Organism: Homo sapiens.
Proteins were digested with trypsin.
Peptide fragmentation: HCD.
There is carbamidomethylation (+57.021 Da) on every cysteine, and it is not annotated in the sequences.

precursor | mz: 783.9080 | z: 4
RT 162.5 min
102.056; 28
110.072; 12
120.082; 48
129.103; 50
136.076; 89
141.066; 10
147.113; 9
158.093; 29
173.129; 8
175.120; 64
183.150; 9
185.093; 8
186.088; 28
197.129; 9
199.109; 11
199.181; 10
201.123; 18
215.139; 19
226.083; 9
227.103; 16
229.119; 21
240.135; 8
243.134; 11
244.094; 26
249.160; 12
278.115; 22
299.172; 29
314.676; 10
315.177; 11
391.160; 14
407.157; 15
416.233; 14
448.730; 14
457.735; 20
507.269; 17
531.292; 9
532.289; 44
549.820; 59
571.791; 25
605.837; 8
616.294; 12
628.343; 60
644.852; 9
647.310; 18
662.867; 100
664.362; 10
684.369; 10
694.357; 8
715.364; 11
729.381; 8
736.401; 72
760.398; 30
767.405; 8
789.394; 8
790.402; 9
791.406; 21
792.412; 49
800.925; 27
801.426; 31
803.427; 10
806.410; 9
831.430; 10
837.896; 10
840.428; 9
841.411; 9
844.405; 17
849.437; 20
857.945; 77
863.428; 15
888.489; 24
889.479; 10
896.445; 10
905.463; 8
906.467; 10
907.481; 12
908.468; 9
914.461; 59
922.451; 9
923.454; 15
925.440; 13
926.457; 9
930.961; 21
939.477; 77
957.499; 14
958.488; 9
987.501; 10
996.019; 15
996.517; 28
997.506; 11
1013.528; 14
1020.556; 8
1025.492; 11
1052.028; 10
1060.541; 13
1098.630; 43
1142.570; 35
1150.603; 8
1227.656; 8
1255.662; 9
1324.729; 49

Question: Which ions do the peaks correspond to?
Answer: 175.120 (y1), 532.289 (y4), 647.310 (y5), 760.398 (y6), 888.489 (y7), 1098.630 (y9), 549.820 (y9^2), 1324.729 (y11), 662.867 (y11^2), 736.401 (y12^2), 800.925 (y13^2), 857.945 (y14^2), 939.477 (y15^2), 996.019 (y16^2), 1060.541 (y17^2), 186.088 (b2), 299.172 (b3), 684.369 (b6), 914.461 (b8), 457.735 (b8^2), 1013.528 (b9), 507.269 (b9^2), 1142.570 (b10), 571.791 (b10^2), 1255.662 (b11), 792.412 (y13-NH3^2), 849.437 (y14-NH3^2), 930.961 (y15-NH3^2), 987.501 (y16-NH3^2), 1052.028 (y17-NH3^2), 767.405 (b7-H2O), 896.445 (b8-H2O), 448.730 (b8-H2O^2), 158.093 (a2), 1227.656 (a11), 199.109 (int PE-CO), 201.123 (int EV-CO), 215.139 (int EL-CO), 226.083 (int NE-H2O), 227.103 (int PE), 229.119 (int EV), 243.134 (int EL), 244.094 (int NE), 278.115 (int YN), 391.160 (int NEF), 407.157 (int YNE), 102.056 (immonium E), 120.082 (immonium F), 136.076 (immonium Y), 801.426 (y13^2 13C), 996.517 (y16^2 13C)

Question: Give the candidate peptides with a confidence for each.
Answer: NALKQETEVELYNEFPEPIKLDKNDR [99%]

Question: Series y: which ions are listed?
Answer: y1, y4, y5, y6, y7, y9, y11, y12, y13, y14, y15, y16 and y17.